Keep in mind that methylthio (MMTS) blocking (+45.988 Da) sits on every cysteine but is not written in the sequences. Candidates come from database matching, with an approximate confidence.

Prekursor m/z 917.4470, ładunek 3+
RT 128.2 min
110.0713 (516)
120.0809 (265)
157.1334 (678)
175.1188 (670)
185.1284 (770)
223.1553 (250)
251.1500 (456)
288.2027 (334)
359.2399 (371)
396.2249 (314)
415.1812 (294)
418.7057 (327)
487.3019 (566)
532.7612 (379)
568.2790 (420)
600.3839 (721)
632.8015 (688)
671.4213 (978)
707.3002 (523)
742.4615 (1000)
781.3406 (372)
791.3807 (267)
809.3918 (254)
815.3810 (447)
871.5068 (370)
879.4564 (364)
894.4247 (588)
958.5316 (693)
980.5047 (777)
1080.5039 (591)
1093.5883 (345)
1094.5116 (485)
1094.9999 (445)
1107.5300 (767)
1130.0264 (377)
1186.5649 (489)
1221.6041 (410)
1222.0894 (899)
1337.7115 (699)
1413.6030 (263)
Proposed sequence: HLAEFTHVEAECPFLTFEDLLSR
Reliability: 0.90
Mods: only the fixed ones
Chemical formula: C124H184N30O37S2
Intensity explained: 34%
Cleavages seen: 10 of 22
Observed mass: 2749.319 Da
Residues the ladder does not order: H1-L2, A3-H7, V8-E9, P13-F14, F17-S22
Fragment matches:
mz,ion
980.5047,y8
1337.7115,y11
632.8015,b11 2+
175.1188,y1
707.3002,b12 2+
110.0713,H immonium
251.1500,b2
568.2790,b10 2+
532.7612,b9 2+
879.4564,y7
1093.5883,y9
418.7057,b7 2+
120.0809,F immonium
1413.6030,b12
223.1553,a2

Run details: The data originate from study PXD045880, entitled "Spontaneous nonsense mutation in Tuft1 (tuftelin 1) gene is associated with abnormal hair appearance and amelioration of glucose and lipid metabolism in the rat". The sample is from Rattus norvegicus. The sample: strain: BXH6 recombinant inbred; material: liver; genotype: Tuft1 nonsense mutant. Digest: trypsin. Acquisition details: instrument Orbitrap Exploris 480, fragmentation HCD.